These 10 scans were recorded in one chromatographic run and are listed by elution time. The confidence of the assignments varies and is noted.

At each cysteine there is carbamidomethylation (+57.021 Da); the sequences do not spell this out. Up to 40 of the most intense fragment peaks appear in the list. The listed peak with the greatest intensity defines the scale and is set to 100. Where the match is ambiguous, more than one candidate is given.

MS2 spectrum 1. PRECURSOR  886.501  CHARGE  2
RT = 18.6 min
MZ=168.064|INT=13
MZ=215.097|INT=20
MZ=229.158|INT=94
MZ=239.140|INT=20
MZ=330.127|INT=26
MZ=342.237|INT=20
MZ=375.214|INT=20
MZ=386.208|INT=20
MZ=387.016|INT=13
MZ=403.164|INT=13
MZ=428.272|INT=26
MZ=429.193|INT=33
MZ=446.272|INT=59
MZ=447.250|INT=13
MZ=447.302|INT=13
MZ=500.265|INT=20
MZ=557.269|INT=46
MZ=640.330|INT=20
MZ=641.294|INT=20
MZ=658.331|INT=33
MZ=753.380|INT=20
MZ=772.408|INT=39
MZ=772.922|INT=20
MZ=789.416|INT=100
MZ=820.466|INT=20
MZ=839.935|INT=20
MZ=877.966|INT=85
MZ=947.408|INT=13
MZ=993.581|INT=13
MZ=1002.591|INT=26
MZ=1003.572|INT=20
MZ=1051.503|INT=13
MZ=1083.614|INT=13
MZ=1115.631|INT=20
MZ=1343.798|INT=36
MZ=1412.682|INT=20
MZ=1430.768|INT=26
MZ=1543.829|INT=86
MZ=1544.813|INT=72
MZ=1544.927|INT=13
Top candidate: DVDVPVVGGHAGITILPL
ID confidence: 60%
Fragment matches:
229.158,y2
342.237,y3
1343.798,y14
330.127,b3
429.193,b4
1430.768,b15
1543.829,b16

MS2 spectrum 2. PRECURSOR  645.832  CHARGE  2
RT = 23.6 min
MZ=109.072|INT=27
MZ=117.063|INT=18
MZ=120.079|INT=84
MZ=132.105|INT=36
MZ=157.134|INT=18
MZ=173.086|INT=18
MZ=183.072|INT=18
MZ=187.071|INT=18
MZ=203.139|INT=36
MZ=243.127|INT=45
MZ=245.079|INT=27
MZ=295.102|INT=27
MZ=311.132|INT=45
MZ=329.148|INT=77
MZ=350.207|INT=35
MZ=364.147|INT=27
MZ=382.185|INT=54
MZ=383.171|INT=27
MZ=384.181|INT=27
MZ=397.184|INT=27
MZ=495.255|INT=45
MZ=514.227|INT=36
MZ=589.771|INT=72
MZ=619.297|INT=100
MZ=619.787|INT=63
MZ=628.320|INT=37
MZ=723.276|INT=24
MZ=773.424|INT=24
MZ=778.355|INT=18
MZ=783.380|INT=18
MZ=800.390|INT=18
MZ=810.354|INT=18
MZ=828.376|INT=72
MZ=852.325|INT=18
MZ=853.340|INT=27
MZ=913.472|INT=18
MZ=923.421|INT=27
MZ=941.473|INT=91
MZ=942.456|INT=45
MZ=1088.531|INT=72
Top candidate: EAQAIADELFAL
ID confidence: 75%
Fragment matches:
203.139,y2
350.207,y3
329.148,b3
828.376,b8
941.473,b9
1088.531,b10
311.132,b3-H2O
495.255,b5-H2O
810.354,b8-H2O
913.472,a9
120.079,Imm-F

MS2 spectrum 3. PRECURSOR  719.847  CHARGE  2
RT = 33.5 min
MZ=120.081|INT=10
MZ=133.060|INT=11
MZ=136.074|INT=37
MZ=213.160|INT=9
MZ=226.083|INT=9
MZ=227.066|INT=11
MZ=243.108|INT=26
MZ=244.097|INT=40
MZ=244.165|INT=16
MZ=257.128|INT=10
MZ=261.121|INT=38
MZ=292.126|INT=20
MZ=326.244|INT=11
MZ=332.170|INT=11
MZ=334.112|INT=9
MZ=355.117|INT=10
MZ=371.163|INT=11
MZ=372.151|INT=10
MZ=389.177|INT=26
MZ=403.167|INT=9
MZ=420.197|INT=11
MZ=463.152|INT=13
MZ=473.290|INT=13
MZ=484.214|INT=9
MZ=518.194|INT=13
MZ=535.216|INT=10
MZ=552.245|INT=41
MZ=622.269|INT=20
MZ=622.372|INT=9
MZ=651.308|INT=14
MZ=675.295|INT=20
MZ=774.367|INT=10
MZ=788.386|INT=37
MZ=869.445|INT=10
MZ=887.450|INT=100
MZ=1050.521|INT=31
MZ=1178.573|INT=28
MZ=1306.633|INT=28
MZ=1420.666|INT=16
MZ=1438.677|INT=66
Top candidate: IVLM[Oxidation]ADEVYQQN
ID confidence: 99%
Fragment matches:
133.060,y1
261.121,y2
389.177,y3
552.245,y4
651.308,y5
213.160,b2
326.244,b3
788.386,b7
887.450,b8
1050.521,b9
1178.573,b10
1306.633,b11
243.108,y2-H2O
244.097,y2-NH3
372.151,y3-NH3
535.216,y4-NH3
869.445,b8-H2O
1438.677,precursor
463.152,internal-M[Oxidation]ADE
136.074,Imm-Y

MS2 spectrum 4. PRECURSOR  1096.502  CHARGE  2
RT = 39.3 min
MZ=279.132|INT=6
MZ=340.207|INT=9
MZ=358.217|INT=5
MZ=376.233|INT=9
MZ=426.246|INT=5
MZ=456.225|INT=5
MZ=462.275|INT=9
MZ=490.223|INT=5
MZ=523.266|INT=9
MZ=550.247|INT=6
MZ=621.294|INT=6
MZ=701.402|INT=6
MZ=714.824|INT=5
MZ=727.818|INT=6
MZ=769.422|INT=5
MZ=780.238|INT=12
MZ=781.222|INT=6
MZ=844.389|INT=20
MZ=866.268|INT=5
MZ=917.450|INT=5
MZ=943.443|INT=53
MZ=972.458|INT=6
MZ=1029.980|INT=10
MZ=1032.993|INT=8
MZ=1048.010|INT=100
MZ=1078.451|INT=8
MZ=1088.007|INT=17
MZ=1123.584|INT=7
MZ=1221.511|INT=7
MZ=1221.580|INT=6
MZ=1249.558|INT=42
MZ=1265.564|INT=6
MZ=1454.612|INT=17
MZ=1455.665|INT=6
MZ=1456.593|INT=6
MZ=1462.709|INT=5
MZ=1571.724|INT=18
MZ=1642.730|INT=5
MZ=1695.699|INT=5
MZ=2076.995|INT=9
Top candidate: RQESVEDVPCGNTVAM[Oxidation]VGLD
ID confidence: 90%
Fragment matches:
550.247,y5
621.294,y6
1249.558,y12
844.389,b7
943.443,b8
1571.724,b14
1642.730,b15
1029.980,b19++
917.450,y9-H2O
1454.612,b13-H2O
727.818,b13-H2O++
1088.007,precursor-NH3++

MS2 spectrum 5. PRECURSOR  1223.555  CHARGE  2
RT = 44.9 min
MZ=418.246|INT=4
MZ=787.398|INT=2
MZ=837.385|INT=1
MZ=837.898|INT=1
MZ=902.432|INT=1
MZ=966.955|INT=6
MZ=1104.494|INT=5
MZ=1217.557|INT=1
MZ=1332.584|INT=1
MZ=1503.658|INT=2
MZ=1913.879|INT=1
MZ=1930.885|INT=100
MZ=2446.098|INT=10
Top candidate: none found

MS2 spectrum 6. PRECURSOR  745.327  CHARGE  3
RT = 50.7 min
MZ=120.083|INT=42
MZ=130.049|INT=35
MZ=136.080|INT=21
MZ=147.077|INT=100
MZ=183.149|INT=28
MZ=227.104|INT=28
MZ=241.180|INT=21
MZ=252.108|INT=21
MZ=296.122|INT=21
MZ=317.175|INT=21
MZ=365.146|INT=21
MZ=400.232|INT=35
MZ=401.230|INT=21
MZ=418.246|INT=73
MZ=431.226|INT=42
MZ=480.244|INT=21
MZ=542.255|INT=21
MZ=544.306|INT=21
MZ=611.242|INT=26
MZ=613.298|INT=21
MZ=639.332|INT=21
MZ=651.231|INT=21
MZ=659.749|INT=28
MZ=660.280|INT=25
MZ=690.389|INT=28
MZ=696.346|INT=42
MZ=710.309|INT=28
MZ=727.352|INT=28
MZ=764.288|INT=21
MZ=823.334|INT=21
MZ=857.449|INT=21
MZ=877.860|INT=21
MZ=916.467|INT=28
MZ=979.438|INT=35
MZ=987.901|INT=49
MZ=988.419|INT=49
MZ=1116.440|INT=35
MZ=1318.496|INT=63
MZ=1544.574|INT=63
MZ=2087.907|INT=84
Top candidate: NDNSHGTNFEDSPEPIYGIQ
ID confidence: 90%
Fragment matches:
147.077,y1
480.244,y4
690.389,y6
916.467,y8
1116.440,b10
1318.496,b12
659.749,b12++
1544.574,b14
877.860,b16++
987.901,b18++
2087.907,b19
130.049,y1-NH3
651.231,b12-NH3++
764.288,b14-NH3++
227.104,internal-PE
431.226,internal-PIYG
120.083,Imm-F

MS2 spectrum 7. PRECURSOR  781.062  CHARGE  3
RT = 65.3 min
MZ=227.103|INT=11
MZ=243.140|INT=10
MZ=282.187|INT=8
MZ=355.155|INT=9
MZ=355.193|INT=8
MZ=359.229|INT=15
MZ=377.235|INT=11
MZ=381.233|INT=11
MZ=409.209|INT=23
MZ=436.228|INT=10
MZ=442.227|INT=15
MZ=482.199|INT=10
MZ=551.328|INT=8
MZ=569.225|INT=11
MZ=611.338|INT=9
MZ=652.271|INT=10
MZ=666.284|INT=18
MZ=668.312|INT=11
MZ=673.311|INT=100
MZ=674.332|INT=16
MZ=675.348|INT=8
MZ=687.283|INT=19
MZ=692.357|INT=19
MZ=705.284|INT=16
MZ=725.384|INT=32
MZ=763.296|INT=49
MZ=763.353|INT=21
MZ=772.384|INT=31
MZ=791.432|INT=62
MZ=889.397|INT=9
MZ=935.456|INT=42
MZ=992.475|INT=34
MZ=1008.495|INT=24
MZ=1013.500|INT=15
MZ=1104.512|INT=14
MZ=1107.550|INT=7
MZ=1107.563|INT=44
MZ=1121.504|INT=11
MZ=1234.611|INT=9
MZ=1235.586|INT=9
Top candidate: PALVSEGAPEGVIEGPAVVSS[Phospho]PAK
ID confidence: 85%
Alternatives: PALVSEGAPEGVIEGPAVVS[Phospho]SPAK [5%]
Fragment matches (best match):
482.199,y4
569.225,y5
668.312,y6
935.456,y9
992.475,y10
1121.504,y11
1234.611,y12
725.384,b8
1008.495,b11
1107.563,b12
1104.512,y11-NH3

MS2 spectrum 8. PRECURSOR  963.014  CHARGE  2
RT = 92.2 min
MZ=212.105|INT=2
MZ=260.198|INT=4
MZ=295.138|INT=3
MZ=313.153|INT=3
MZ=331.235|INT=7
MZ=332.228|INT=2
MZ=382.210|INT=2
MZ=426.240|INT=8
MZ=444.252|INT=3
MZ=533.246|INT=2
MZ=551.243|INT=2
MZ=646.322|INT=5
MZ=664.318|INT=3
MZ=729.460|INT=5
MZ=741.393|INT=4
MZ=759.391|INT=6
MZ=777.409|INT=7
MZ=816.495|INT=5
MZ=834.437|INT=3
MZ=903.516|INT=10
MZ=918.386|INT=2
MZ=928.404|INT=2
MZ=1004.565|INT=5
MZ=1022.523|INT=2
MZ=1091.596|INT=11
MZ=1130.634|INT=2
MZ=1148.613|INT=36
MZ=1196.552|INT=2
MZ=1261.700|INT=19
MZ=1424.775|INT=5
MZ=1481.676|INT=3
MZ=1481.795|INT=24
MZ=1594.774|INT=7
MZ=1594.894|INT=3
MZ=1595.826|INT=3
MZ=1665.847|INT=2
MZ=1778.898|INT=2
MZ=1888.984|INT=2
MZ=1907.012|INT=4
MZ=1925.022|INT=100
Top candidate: GATTIGYLGSTSSGDLLAIK
ID confidence: 99%
Fragment matches:
260.198,y2
331.235,y3
729.460,y7
816.495,y8
903.516,y9
1004.565,y10
1091.596,y11
1148.613,y12
1261.700,y13
1424.775,y14
1481.795,y15
741.393,y15++
1594.894,y16
444.252,b5
664.318,b7
777.409,b8
834.437,b9
1022.523,b11
1594.774,b17
1665.847,b18
1778.898,b19
212.105,b3-H2O
313.153,b4-H2O
426.240,b5-H2O
646.322,b7-H2O
759.391,b8-H2O
1925.022,precursor

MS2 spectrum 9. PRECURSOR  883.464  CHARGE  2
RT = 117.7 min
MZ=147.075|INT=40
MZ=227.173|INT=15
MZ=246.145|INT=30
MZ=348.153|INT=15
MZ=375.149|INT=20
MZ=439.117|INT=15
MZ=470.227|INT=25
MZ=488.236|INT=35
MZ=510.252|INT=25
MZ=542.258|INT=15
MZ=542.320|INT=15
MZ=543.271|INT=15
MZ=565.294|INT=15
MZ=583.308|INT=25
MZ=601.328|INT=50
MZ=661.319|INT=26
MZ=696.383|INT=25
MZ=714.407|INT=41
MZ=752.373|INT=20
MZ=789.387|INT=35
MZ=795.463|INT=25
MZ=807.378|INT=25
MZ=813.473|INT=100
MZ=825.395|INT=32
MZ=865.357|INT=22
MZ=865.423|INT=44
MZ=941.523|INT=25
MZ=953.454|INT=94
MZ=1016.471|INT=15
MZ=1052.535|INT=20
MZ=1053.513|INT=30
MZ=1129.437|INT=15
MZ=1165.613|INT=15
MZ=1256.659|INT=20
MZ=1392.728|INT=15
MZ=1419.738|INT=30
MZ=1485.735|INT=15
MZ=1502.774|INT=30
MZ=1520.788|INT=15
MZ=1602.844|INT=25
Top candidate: ATSDLLLVQSDLYTVQ
ID confidence: 99%
Fragment matches:
147.075,y1
246.145,y2
510.252,y4
825.395,y7
953.454,y8
1052.535,y9
1165.613,y10
375.149,b4
488.236,b5
601.328,b6
714.407,b7
813.473,b8
941.523,b9
1256.659,b12
1419.738,b13
1520.788,b14
807.378,y7-H2O
470.227,b5-H2O
583.308,b6-H2O
696.383,b7-H2O
795.463,b8-H2O
1502.774,b14-H2O
1602.844,b15-NH3

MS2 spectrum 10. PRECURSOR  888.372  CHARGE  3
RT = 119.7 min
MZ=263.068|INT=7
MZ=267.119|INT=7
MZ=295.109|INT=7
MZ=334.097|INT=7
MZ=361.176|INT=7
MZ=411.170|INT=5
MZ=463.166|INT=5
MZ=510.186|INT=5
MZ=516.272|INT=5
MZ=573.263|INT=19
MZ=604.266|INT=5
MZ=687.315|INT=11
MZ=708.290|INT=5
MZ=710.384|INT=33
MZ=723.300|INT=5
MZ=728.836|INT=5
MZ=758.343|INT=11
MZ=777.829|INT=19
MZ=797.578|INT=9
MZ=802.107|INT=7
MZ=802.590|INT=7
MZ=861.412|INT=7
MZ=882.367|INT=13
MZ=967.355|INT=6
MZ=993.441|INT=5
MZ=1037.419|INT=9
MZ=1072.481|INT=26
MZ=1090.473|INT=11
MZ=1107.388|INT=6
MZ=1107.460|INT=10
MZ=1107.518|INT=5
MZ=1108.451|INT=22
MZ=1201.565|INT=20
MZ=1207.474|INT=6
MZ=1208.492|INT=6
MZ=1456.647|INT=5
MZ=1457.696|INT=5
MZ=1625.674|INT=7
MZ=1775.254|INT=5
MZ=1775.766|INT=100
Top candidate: MYQGGAGGGEGAAPSYGGTDS[Phospho]PPSGAGPK isolated at M+2
ID confidence: 50%
Alternatives: MYQGGAGGGEGAAPSYGGT[Phospho]DSPPSGAGPK isolated at M+2 [5%]
Fragment matches (best match):
516.272,y6
710.384,y8
777.829,y16++
1625.674,y17
295.109,b2
1107.460,b13
1456.647,y16-H3PO4
728.836,y16-H3PO4++
463.166,b4-NH3
267.119,a2

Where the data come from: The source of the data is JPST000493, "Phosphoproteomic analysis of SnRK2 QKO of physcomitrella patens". Recorded for this sample: organism: Physcomitrella patens. Enzyme: trypsin. Spectrometer: TripleTOF 5600.